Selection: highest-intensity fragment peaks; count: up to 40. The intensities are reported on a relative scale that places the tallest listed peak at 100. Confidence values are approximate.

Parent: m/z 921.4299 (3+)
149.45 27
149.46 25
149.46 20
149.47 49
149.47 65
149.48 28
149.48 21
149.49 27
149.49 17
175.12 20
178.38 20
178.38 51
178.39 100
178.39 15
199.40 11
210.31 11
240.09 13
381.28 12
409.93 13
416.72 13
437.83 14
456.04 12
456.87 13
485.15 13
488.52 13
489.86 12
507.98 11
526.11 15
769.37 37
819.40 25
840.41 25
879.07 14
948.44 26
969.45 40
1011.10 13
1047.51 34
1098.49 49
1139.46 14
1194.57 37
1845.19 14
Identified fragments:
- 175.12: y1
- 769.37: b4
- 819.40: y6
- 840.41: b5
- 948.44: y7
- 969.45: b6
- 1047.51: y8
- 1098.49: b7
- 1194.57: y9
Sequence: (+304.21)-FDSDAEEVENQFVESIEEWR, probability 90%
Modifications: a TMTpro tag on the N-terminus
Molecular formula: C115[13C]7H177N27[15N]2O44
Monoisotopic mass: 2761.2680 Da
Matched intensity: 30%
Bonds covered: 9 of 19
Protein match: 1-acylglycerol-3-phosphate O-acyltransferase ABHD5 (Abhd5, Q9DBL9)
Protein positions: 122-141
Taxon: Mus musculus
Order taken from the database: F1-D4, V8-Q11, S15-W19

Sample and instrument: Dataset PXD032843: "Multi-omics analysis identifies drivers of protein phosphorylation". The sample originates from Mus musculus. The proteins underwent trypsin digestion. How were the ions fragmented? By HCD.